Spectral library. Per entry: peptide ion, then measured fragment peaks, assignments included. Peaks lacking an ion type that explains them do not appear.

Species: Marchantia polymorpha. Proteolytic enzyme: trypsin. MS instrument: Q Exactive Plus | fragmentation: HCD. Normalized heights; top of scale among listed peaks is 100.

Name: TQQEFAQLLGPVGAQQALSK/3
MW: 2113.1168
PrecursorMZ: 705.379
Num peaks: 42
101.071 22 imm Q
120.081 8 imm F
127.086 13 int GP-CO
129.065 8 int GA
129.102 9 y1-H2O
130.086 6 y1-NH3
147.112 12 y1
155.081 33 int GP
169.133 38 int PV-CO
197.128 16 int PV
200.102 13 int AQ
230.113 23 b2
234.144 32 y2
254.149 13 int GPV
257.123 6 int QQ
258.107 6 int QE
347.170 7 int FAQ
347.228 11 y3
358.170 10 b3
405.175 7 int QEF
418.265 12 y4
487.214 12 b4
499.783 85 y10 2+
528.295 44 y11 2+
546.324 12 y5
634.282 20 b5
674.383 18 y6
687.305 7 b6-H2O
745.418 15 y7
802.439 98 y8
815.370 12 b7-H2O
816.349 13 b7-NH3
833.374 60 b7
901.507 21 y9
928.450 9 b8-H2O
929.438 12 b8-NH3
946.461 40 b8
998.560 80 y10
1055.581 100 y11
1099.531 7 b10-NH3
1116.560 6 b10
1168.667 17 y12
Certainty: 99%

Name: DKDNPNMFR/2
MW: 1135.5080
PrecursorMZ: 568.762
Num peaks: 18
112.087 7 imm R-NH3
120.081 13 imm F
175.118 32 y1
226.118 36 b2-H2O
244.129 21 b2
322.185 10 y2
332.663 6 y5 2+
341.145 12 b3-H2O
359.154 27 b3
456.173 9 b4-NH3
473.197 8 b4
511.249 19 y8 2+
559.756 6 p-H2O 2+
560.250 15 p-NH3 2+
647.296 6 y5-NH3
664.322 100 y5
778.367 47 y6
893.392 81 y7
Certainty: 99%